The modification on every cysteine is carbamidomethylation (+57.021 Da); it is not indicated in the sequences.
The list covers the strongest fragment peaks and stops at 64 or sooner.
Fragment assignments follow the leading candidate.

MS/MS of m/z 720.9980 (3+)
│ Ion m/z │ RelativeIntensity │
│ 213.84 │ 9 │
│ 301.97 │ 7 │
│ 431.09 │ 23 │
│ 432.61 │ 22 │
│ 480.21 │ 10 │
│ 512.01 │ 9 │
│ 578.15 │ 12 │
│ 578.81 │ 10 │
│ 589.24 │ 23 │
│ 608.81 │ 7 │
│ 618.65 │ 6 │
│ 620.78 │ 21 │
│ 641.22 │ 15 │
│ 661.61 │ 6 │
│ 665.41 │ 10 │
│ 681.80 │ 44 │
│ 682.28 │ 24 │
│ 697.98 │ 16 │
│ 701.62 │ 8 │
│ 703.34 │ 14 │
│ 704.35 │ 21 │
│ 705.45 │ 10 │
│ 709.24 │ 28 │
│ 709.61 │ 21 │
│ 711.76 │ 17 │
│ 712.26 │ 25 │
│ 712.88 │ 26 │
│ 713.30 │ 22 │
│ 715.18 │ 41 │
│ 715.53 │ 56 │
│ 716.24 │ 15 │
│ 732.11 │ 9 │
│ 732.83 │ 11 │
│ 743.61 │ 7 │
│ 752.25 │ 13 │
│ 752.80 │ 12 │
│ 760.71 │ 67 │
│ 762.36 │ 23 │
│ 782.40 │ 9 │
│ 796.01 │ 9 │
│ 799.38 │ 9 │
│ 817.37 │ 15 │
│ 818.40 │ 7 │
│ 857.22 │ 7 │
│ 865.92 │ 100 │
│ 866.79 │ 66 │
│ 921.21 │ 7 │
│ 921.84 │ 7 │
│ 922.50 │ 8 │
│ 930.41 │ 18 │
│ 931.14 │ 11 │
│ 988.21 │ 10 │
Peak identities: 301.97 b2; 431.09 b3; 432.61 y7(2+); 589.24 y10(2+) or y5-18; 620.78 y17(3+); 641.22 b5; 681.80 y12(2+); 704.35 y6; 705.45 y6 isotope; 715.18 parent-18(3+); 760.71 y14(2+); 799.38 b7; 817.37 y15(2+); 865.92 y16(2+); 921.21 y17-18(2+); 930.41 y17(2+); 988.21 y18(2+)
ID: WDEPLGTGKPESCPACNSR (0.99)
Modified residues: only the fixed ones
Molecular formula: C89H137N27O32S2
Monoisotopic mass: 2159.9364 Da
Precursor error: +16.5 ppm
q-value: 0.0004
Protein match: UPF0251 protein dsmv_3770 (dsmv_3770, S7VDR5)
Position in protein: 112-130
Stretches of unproven order: G6-T7, G8-S12, P14-R19

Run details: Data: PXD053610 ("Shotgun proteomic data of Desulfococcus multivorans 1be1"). Source species: Desulfococcus multivorans DSM 2059. Sample details: strain: 1be1 (DSM 2059); material: cells; extract: whole-cell lysate, tryptic digest (soluble proteins, shotgun). The peptides come from proteins digested with trypsin. Tandem mass spectra were obtained on Bruker Daltonics amaZon series. Fragment masses are of low resolution, good to about 0.5 m/z.